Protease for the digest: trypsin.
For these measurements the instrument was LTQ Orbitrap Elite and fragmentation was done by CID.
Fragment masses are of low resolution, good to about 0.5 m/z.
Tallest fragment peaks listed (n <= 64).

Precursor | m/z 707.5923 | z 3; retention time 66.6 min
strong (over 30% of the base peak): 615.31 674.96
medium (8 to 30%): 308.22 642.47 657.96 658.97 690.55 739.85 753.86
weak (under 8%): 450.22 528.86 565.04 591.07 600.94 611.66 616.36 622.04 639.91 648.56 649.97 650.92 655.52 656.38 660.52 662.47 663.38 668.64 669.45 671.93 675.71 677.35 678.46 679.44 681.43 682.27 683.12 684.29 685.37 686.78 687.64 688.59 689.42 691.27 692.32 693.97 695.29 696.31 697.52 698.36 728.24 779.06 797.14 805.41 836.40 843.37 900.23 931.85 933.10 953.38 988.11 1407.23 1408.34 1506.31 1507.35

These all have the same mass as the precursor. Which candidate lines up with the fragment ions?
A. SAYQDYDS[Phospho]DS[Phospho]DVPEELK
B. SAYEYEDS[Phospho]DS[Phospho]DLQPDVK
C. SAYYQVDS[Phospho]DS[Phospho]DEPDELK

A

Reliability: 0.99
Assignments: y5 at 615.31; y5^2 at 308.22; y10^2 at 639.91; y12^2 at 779.06; y13^2 at 836.40; y14^2 at 900.23; b4 at 450.22; b5 at 565.04; b6 at 728.24; b7 at 843.37; b11 at 1407.23; b12 at 1506.31; b12^2 at 753.86; b16^2 at 988.11; y15-98^2 at 933.10; b11-18^2 at 695.29; precursor-98^3 at 674.96; y5 isotope at 616.36; b12 isotope at 1507.35